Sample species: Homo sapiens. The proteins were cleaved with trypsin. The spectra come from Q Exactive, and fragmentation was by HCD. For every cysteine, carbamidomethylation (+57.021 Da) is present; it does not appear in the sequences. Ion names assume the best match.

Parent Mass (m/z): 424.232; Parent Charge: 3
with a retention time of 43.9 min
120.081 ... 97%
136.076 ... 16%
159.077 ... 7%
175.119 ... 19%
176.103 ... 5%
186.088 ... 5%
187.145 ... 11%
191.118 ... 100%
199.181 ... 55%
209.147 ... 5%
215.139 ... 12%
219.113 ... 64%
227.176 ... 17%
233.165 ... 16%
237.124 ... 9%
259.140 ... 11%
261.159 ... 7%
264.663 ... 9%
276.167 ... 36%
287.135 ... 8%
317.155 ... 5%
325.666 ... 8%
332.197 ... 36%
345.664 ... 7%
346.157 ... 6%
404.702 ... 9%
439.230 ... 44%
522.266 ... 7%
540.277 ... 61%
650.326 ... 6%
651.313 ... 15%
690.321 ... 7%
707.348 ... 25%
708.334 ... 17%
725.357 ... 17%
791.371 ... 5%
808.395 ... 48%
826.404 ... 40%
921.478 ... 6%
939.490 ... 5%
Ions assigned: Imm-F = 120.081, Imm-Y = 136.076, int TG = 159.077, y1 = 175.119, int GQ = 186.088, int IT-CO = 187.145, a2 = 191.118, int II-CO = 199.181, int IT = 215.139, b2 = 219.113, int II = 227.176, int FI-CO = 233.165, y2-NH3 = 259.140, int FI = 261.159, y2 = 276.167, int TGQ = 287.135, y5-H2O++ = 325.666, b3 = 332.197, y7-H2O++ = 404.702, y3 = 439.230, y4-H2O = 522.266, y4 = 540.277, y5-H2O = 650.326, y5-NH3 = 651.313, y6-H2O = 707.348, y6-NH3 = 708.334, y6 = 725.357, y7-H2O = 808.395, y7 = 826.404, y8-H2O = 921.478, y8 = 939.490
ID: AFIITGQTYTR (secure)
Chemical formula: C58H91N15O17 | Theoretical neutral mass: 1269.6717 Da | Explained intensity: 93% | Cleavages seen: 8 of 10 | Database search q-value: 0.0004 | Protein match: Adenylosuccinate lyase (ADSL, P30566) | Species: Homo sapiens